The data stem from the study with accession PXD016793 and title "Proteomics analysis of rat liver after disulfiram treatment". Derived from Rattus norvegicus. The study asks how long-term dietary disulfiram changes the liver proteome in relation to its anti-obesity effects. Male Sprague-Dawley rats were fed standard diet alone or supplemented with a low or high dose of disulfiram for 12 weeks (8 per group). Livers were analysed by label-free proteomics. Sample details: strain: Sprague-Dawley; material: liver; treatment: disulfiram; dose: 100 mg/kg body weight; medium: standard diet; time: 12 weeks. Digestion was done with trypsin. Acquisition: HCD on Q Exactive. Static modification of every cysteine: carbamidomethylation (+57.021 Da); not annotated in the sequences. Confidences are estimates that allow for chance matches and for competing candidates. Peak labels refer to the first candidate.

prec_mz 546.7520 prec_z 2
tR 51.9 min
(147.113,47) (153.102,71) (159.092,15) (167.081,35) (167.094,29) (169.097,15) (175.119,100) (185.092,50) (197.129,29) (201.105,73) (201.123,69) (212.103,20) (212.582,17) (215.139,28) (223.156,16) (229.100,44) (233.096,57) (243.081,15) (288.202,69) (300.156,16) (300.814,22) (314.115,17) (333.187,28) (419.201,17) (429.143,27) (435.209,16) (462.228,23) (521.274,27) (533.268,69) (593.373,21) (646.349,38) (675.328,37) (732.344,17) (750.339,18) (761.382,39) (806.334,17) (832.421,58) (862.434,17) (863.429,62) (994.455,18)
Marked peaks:
  175.119 y_1
  333.187 y_3
  462.228 y_4
  533.268 y_5
  646.349 y_6
  761.382 y_7
  832.421 y_8
  243.081 b_2-H2O
  314.115 b_3-H2O
  429.143 b_4-H2O
  233.096 a_2
  300.156 int ADI
Hits: {"EMADIAEASR": "99%"}
Modified residues: none | Precursor mass error: -2.1 ppm | Explained intensity: 35% | Backbone bonds with an ion: 7 of 9